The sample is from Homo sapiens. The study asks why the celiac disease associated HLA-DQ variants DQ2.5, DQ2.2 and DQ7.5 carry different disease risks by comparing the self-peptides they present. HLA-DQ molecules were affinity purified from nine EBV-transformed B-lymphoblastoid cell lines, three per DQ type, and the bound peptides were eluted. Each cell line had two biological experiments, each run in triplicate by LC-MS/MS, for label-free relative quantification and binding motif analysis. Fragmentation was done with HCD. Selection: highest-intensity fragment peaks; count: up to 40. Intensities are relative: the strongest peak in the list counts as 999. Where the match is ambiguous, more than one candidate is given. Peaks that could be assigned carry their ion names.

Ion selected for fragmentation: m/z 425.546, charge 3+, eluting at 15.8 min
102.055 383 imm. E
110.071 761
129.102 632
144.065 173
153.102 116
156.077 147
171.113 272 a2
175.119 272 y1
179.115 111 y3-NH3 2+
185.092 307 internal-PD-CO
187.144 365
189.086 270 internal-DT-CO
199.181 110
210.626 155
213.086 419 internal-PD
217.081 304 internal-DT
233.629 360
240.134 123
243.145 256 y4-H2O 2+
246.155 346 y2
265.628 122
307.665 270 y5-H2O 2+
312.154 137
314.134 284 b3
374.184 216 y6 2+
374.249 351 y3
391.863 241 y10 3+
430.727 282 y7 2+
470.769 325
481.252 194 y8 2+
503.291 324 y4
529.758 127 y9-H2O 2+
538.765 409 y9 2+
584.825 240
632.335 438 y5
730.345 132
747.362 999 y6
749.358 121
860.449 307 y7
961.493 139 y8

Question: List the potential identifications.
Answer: TPDTLDEEKAR
Estimated confidence: very high